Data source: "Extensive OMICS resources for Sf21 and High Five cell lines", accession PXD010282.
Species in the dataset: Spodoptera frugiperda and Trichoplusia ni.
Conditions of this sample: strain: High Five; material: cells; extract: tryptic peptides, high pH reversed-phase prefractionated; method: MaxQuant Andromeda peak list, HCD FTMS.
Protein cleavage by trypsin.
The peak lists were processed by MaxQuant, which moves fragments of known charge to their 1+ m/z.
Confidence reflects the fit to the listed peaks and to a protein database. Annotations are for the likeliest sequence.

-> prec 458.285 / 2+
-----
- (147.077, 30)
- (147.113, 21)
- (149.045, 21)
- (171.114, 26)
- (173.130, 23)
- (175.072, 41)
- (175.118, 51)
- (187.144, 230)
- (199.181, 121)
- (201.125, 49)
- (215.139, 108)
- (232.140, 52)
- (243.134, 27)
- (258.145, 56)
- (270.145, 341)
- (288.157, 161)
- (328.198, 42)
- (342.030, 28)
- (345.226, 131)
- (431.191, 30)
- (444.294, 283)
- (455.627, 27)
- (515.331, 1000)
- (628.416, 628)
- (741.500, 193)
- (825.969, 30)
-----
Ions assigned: 175.12 y1 | 232.14 y2 | 345.23 y3 | 444.29 y4 | 515.33 y5 | 628.42 y6 | 741.50 y7 | 175.07 b2 | 288.16 b3 | 328.20 y3-17 | 270.15 b3-18 | 147.08 a2 | 171.11 internal AV | 173.13 internal SL-28 | 201.13 internal SL
Peptide call: SSLLAVLGR, 99%
Modifications: none | Calculated mass: 914.5549 Da | Matched intensity: 81% | Backbone bonds with an ion: 7 of 8 | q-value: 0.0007 | Residues whose order the peaks leave open: none